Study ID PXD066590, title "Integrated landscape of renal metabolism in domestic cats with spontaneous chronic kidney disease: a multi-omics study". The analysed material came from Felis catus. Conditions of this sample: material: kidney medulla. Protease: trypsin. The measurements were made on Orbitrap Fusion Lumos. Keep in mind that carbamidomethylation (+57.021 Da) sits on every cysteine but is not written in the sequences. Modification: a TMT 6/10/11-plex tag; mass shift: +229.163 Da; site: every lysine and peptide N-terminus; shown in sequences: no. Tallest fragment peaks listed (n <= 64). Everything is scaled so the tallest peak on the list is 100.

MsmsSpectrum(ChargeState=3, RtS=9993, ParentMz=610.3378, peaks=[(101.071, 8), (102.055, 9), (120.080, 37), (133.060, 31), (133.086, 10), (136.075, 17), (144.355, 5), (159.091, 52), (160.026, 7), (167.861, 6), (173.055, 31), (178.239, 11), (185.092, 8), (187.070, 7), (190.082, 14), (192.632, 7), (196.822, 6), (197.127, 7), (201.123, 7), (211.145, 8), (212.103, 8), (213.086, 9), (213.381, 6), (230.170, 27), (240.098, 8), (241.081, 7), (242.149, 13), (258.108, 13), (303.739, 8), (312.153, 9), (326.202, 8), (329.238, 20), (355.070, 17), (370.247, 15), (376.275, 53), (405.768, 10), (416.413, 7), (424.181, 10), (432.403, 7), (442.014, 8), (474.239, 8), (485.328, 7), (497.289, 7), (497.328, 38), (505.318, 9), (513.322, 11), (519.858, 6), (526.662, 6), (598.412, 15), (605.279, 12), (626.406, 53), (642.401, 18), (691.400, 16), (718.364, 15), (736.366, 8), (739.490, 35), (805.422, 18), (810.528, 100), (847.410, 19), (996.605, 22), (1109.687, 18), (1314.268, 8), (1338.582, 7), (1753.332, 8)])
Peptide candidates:
1. VPSILAWIQETTAGN: 99%
Chemical formula: C80[13C]4H134N19[15N]O25
Intensity explained: 45%
Backbone bonds with an ion: 9 of 14
Measured neutral mass: 1827.992 Da
Ion assignments: 133.060 y1 | 190.082 y2 | 329.238 b1 | 513.322 b3 | 626.406 b4 | 739.490 b5 | 810.528 b6 | 996.605 b7 | 1109.687 b8 | 173.055 y2-NH3 | 485.328 a3 | 598.412 a4 | 101.071 immonium Q | 102.055 immonium E | 159.091 immonium W | 230.170 intact tag